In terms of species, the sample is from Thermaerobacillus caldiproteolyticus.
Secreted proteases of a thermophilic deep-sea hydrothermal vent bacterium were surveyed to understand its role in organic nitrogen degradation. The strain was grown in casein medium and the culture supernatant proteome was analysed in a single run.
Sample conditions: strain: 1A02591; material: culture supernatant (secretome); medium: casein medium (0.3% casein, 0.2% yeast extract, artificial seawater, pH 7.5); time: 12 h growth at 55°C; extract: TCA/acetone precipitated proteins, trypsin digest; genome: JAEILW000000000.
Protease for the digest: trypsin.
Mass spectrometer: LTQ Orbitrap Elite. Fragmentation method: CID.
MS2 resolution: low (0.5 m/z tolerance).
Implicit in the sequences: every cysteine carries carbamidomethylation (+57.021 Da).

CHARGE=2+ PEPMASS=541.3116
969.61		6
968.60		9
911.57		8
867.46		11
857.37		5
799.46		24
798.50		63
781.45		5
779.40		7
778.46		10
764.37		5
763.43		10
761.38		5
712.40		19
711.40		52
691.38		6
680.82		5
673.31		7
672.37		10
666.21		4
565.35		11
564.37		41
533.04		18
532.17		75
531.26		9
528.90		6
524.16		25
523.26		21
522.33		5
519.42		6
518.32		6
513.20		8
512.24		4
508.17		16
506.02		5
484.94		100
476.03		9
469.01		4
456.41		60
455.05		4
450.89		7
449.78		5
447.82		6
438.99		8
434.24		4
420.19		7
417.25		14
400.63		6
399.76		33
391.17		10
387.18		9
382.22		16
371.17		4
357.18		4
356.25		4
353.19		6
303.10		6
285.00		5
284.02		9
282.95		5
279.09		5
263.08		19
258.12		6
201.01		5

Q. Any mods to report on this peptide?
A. No, none to report.

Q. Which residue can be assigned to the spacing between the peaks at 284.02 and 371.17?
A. Difference 87.15, in line with serine (S) (residue mass 87.03).

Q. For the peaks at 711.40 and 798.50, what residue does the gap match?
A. Measured gap 87.10 versus residue mass 87.03: a match to serine (S).

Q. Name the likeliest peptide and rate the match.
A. IGLSFFNKR (confident)

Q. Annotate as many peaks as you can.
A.
y8 2+ 484.94
parent-H2O 2+ 532.17
y6 798.50
y7 2+ 456.41
y5 711.40
y4 564.37
y6 2+ 399.76
y6 13C 799.46
y5 13C 712.40
y3 417.25
y4 13C 565.35
y8-H2O 2+ 476.03
b3 284.02
y8 968.60
y7 911.57
y8 13C 969.61
b5 518.32
y2 303.10
b4-H2O 353.19
y6-NH3 781.45
b7-H2O 761.38
b4 371.17
y5 2+ 356.25

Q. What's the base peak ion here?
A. Ion: y8 2+. m/z: 484.94. Corresponds to the last 8 residues (GLSFFNKR), charge 2+.

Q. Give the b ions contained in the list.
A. b3, b4 and b5.